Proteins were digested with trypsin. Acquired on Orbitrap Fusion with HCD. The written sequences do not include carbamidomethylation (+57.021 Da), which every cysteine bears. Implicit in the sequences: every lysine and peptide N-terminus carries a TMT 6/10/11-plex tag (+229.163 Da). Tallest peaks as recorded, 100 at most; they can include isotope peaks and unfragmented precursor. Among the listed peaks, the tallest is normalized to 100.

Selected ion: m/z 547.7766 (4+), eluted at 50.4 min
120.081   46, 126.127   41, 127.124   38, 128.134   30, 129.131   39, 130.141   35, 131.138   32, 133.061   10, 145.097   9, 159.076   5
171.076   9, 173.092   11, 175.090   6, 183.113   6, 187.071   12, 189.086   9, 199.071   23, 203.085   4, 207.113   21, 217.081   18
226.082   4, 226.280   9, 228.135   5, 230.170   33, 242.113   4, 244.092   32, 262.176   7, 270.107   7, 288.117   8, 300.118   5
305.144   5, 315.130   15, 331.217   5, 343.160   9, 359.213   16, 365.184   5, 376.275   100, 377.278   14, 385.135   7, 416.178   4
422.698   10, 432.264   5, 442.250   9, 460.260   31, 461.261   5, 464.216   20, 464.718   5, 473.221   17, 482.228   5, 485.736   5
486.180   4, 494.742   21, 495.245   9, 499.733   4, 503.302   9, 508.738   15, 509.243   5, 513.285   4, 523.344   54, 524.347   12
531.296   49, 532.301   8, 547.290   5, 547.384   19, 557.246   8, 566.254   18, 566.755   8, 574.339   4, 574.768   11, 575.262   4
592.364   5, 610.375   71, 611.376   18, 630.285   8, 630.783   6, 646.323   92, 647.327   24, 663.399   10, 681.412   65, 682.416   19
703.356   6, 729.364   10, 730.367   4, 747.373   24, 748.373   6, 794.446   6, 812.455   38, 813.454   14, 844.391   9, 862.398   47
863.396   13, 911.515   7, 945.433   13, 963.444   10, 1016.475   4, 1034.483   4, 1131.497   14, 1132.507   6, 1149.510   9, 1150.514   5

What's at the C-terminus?
K, lysine.

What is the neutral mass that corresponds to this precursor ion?
Computed: 2187.077 Da. Method: (m/z − 1.00728) × 4.

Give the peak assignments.
y_1 at 376.275 | y_2 at 523.344 | y_2^2 at 262.176 | y_3 at 610.375 | y_4 at 681.412 | y_5 at 812.455 | y_6 at 911.515 | b_1 at 359.213 | b_2 at 460.260 | b_3 at 531.296 | b_4 at 646.323 | b_5 at 747.373 | b_6 at 862.398 | b_7 at 963.444 | b_8 at 1034.483 | b_9 at 1149.510 | y_3-H2O at 592.364 | y_4-H2O at 663.399 | y_5-H2O at 794.446 | b_2-H2O at 442.250 | b_3-H2O at 513.285 | b_5-H2O at 729.364 | b_6-H2O at 844.391 | b_7-H2O at 945.433 | b_8-H2O at 1016.475 | b_9-H2O at 1131.497 | a_1 at 331.217 | a_2 at 432.264 | a_3 at 503.302 | internal TA-CO at 145.097 | internal AS at 159.076 | internal TA at 173.092 | internal MA-CO at 175.090 | internal AD at 187.071 | internal DT-CO at 189.086 | internal DT-H2O at 199.071 | internal MA at 203.085 | internal DT at 217.081 | internal QV at 228.135 | internal DQ at 244.092 | internal TAD-H2O at 270.107 | internal TAD at 288.117 | internal ADQ at 315.130 | internal DQV at 343.160 | internal TADQ at 416.178 | Imm-F at 120.081 | tag ion at 230.170 | reporter at 126.127 | reporter at 127.124 | reporter at 128.134 | reporter at 129.131 | reporter at 130.141 | reporter at 131.138 | y_1 iso1 at 377.278 | b_2 iso1 at 461.261 | y_2 iso1 at 524.347 | b_3 iso1 at 532.301 | y_3 iso1 at 611.376 | b_4 iso1 at 647.327 | y_4 iso1 at 682.416 | b_5-H2O iso1 at 730.367 | b_5 iso1 at 748.373 | y_5 iso1 at 813.454 | b_6 iso1 at 863.396 | b_9-H2O iso1 at 1132.507 | b_9 iso1 at 1150.514

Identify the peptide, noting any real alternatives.
ETADTDTADQVMASFK, 0.99

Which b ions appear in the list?
b1, b2, b3, b4, b5, b6, b7, b8 and b9.

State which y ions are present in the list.
y1, y2, y3, y4, y5 and y6.